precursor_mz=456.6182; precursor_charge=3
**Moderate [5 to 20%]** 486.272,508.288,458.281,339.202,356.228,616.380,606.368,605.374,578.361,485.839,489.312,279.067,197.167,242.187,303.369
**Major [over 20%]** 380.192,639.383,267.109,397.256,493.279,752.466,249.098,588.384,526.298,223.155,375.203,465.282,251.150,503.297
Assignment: KLNFLLLEHIK, near certain, 99%
Mods: none
Calculated monoisotopic mass: 1366.8337 Da
Error: -0.6 ppm
Explained intensity: 64%
Bonds covered: 7 of 10
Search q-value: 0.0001
Organism: Leishmania mexicana
Observed mass: 1366.833 Da
Order not fixed by the main ion series: K1-L2, H9-K11
Peak identities: 242.187 = b(2)+, 339.202 = b(3)-NH3+, 356.228 = b(3)+, 375.203 = int(LNF), 380.192 = int(LEH), 397.256 = y(3)+, 486.272 = b(4)-NH3+, 493.279 = int(LLEH), 503.297 = b(4)+, 508.288 = y(4)-H2O+, 526.298 = y(4)+, 588.384 = a(5)+, 616.380 = b(5)+, 639.383 = y(5)+, 752.466 = y(6)+

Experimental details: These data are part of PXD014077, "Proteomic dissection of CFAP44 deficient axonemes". In terms of species, the sample is from Leishmania mexicana MHOM/GT/2001/U1103. The study asks how loss of the axonemal protein CFAP44 changes the protein composition of the Leishmania mexicana flagellar axoneme. Flagellar skeletons were purified from CFAP44 knockout promastigotes and the parental Cas9 T7 line and compared by label-free quantitative proteomics. Experimental condition: strain: MHOM/GT/2001/U1103 Cas9 T7; material: flagellar skeletons (axonemes) of promastigotes; genotype: parental (Cas9 T7); extract: detergent- and salt-insoluble flagellar skeleton fraction. Protease used: trypsin. Instrument and fragmentation method: Q Exactive, HCD.